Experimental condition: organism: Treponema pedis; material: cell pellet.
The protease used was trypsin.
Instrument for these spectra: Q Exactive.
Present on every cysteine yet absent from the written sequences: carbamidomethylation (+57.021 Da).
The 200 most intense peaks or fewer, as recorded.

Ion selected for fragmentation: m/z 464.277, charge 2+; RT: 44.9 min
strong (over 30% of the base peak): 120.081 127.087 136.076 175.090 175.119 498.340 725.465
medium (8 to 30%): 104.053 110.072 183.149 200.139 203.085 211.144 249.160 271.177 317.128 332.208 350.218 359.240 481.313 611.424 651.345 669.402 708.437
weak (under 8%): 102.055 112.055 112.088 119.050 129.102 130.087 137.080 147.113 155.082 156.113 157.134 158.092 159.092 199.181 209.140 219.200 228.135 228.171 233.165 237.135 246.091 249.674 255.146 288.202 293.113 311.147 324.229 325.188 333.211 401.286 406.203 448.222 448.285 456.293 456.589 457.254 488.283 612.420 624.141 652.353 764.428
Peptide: AMNLPIIR
How sure: 0.99
PTMs: none | Formula: C41H74N12O10S | Monoisotopic mass: 926.5372 Da | Share of listed intensity explained: 55% | Backbone bonds with an ion: 6 of 7 | Protein: DNA polymerase I (polA, S6A494) | Residues: 104-111 | Residues whose order the peaks leave open: A1-M2
Annotated peaks:
175.119	y1
288.202	y2
401.286	y3
498.340	y4
249.674	y4++
611.424	y5
725.465	y6
203.085	b2
317.128	b3
158.092	y1-NH3
271.177	y2-NH3
481.313	y4-NH3
708.437	y6-NH3
175.090	a2
183.149	int. LP-CO
200.139	int. NL-CO
211.144	int. LP
228.135	int. NL
246.091	int. MN
324.229	int. LPI
325.188	int. NLP
104.053	imm M
112.088	imm R-NH3